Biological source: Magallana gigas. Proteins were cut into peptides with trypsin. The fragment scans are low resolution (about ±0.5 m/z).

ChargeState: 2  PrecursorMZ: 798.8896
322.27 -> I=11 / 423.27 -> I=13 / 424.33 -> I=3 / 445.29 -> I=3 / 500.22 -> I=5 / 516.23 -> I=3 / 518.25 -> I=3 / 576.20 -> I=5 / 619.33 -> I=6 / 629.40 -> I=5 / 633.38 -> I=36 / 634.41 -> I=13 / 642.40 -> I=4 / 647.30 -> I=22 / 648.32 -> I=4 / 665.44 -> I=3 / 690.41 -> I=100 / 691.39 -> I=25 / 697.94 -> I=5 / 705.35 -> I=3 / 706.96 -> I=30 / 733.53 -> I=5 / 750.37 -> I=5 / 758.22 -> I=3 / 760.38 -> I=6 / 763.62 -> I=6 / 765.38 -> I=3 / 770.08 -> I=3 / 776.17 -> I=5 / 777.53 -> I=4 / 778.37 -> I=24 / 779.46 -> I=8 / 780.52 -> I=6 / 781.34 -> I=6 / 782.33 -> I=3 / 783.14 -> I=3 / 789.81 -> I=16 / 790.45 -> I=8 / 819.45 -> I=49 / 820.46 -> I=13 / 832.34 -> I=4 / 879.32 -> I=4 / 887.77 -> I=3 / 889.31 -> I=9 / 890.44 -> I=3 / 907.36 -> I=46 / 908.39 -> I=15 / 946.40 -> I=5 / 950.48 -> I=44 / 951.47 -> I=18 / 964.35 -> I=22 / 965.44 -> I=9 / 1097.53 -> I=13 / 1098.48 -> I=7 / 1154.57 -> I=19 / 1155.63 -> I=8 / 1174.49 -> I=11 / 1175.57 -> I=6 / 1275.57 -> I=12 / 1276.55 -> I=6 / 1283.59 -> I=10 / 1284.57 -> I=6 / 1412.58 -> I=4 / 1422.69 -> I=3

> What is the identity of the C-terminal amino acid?
Arginine, R.

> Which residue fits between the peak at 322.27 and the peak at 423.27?
Gap 101.00: threonine (T), residue mass 101.05.

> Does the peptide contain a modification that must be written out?
Modifications to report: none.

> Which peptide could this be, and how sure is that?
AIEEGFMEGPLTFR (prob. 0.99)

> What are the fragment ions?
690.41 y6, 819.45 y7, 907.36 b8, 950.48 y8, 633.38 y5, 706.96 y12²⁺, 691.39 y6+i, 778.37 b7, 964.35 b9, 647.30 b6, 1154.57 y10, 951.47 y8+i, 789.81 precursor-H2O²⁺, 908.39 b8+i, 820.46 y7+i, 423.27 y3, 1097.53 y9, 634.41 y5+i, 1275.57 b12, 1174.49 b11, 322.27 y2, 1283.59 y11, 965.44 b9+i, 889.31 b8-H2O, 779.46 b7+i, 1155.63 y10+i, 1098.48 y9+i, 763.62 y13²⁺, 760.38 b7-H2O, 1284.57 y11+i, 1175.57 b11+i, 1276.55 b12+i, 619.33 a6, 629.40 b6-H2O, 500.22 b5, 946.40 b9-H2O, 750.37 a7, 642.40 y11²⁺, 648.32 b6+i, 1412.58 y12, 890.44 b8-H2O+i, 518.25 y4-H2O, 424.33 y3+i, 1422.69 b13